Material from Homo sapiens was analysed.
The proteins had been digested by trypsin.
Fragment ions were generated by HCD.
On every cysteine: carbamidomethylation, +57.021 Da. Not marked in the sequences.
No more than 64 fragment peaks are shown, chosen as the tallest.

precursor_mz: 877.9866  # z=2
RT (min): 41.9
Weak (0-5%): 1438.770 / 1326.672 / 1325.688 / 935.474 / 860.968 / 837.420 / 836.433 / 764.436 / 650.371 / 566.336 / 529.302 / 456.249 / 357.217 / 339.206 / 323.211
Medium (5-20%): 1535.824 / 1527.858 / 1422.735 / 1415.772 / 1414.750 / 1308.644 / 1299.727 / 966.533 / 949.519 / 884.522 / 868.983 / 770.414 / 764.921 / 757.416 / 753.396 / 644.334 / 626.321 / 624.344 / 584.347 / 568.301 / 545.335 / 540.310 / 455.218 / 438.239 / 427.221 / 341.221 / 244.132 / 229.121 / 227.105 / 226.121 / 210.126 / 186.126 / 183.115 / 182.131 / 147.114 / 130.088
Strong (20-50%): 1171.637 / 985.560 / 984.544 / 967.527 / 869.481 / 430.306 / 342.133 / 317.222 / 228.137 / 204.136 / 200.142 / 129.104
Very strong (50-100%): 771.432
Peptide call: QVIDKGQ(deam)TIPEDILGK
Confidence: confident, 99%
Modified residues: deamidation on Q7
Monoisotopic mass: 1753.9462 Da
Precursor error: +7.1 ppm
Cleavages seen: 12 of 15
From protein: Dual specificity mitogen-activated protein kinase kinase 6 (MAP2K6, P52564)
Protein's organism: Homo sapiens
Measured neutral mass: 1753.959 Da
Order not shown by the fragments: Q1-V2, G6-Q7, P10-E11
Labelled peaks: 771.432 [y7] | 204.136 [y2] | 1171.637 [y11] | 342.133 [PED internal] | 317.222 [y3] | 129.104 [y1-18] | 228.137 [b2] | 869.481 [p-17^2] | 200.142 [a2] | 985.560 [y9] | 984.544 [b9] | 967.527 [b9-17] | 430.306 [y4] | 966.533 [b9-18] | 455.218 [IPED internal] | 1414.750 [y13] | 868.983 [p-18^2] | 1299.727 [y12] | 438.239 [b4-18] | 244.132 [DK internal] | 1527.858 [y14] | 545.335 [y5] | 341.221 [b3] | 753.396 [b7-17] | 147.114 [y1] | 568.301 [PEDIL internal] | 210.126 [b2-18] | 884.522 [y8] | 1308.644 [b12-17] | 186.126 [y2-18] | 229.121 [ID internal] | 130.088 [y1-17] | 624.344 [b6-17] | 584.347 [b5] | 227.105 [PE internal] | 770.414 [b7] | 357.217 [IDK internal] | 323.211 [b3-18] | 1438.770 [b13] | 1325.688 [b12] | 650.371 [y12^2] | 764.436 [y14^2] | 566.336 [b5-18] | 456.249 [b4]